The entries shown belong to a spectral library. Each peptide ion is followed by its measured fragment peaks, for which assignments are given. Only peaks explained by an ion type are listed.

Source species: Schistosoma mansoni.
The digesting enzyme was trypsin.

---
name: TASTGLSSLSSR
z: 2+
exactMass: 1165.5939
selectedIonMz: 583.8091
mass: [86.097,112.087,145.097,173.092,175.119,242.113,349.185,462.269,549.296,636.329,749.414,788.424,806.435,907.487,994.514]
ab: [100,6,22,20,38,4,3,2,6,20,5,3,17,7,13]
annotation: ["immonium L/I","immonium R-17","a2","b2","y1","b3-18","y3","y4","y5","y6","y7","y8-18","y8","y9","y10"]
Reliability: 0.90